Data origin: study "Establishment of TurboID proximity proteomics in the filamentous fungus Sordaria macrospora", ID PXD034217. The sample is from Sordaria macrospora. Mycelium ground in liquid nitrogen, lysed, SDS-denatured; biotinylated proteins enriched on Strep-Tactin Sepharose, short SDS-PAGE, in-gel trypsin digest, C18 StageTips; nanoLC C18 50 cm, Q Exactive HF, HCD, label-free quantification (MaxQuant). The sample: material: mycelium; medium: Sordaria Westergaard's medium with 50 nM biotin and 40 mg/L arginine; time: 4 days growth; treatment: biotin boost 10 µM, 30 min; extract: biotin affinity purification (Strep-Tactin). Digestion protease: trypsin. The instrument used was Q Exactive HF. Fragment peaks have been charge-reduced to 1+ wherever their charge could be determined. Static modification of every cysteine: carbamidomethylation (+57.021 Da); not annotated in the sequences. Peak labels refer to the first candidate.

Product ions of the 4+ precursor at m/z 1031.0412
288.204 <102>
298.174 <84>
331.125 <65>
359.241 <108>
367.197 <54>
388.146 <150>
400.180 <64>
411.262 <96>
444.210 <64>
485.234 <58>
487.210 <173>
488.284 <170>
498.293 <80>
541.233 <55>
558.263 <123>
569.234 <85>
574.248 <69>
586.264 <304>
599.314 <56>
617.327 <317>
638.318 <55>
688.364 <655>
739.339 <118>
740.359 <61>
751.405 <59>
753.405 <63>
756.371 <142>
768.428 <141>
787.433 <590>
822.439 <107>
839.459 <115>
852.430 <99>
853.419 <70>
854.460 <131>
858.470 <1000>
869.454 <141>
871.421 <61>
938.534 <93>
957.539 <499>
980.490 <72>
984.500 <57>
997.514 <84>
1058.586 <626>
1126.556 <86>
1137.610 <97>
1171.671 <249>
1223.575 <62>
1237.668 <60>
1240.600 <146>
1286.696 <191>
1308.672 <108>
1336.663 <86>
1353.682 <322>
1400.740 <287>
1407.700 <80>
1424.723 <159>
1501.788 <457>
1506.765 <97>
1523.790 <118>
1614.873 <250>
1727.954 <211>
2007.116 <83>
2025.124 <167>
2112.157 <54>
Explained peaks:
* 288.204 = y2
* 359.241 = y3
* 488.284 = y4
* 617.327 = y5
* 688.364 = y6
* 787.433 = y7
* 858.470 = y8
* 957.539 = y9
* 1058.586 = y10
* 1171.671 = y11
* 1286.696 = y12
* 1400.740 = y13
* 1501.788 = y14
* 751.405 = y14++
* 1614.873 = y15
* 1727.954 = y16
* 2025.124 = y19
* 2112.157 = y20
* 586.264 = b5
* 756.371 = b7
* 869.454 = b8
* 997.514 = b9
* 1126.556 = b10
* 1240.600 = b11
* 1353.682 = b12
* 1424.723 = b13
* 1523.790 = b14
* 599.314 = y5-H2O
* 2007.116 = y19-H2O
* 569.234 = b5-NH3
* 739.339 = b7-NH3
* 852.430 = b8-NH3
* 980.490 = b9-NH3
* 1223.575 = b11-NH3
* 1336.663 = b12-NH3
* 1407.700 = b13-NH3
* 1506.765 = b14-NH3
* 298.174 = int PTV
* 331.125 = int TND
* 388.146 = int SGQD
* 400.180 = int GQDV
* 411.262 = int PTVL
* 444.210 = int LTND
* 485.234 = int LQEN
What it could be:
  AWDNVGLLQENIAVSGQDVSPTVLLTNDLTVAVAEEAIR: high
PTMs: none; Chemical formula: C180H294N48O62; Mass error: +0.7 ppm; Bond coverage: 26 of 38; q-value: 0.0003; From protein: Uncharacterized protein (SMACR_06411, A0A8S8ZEP7)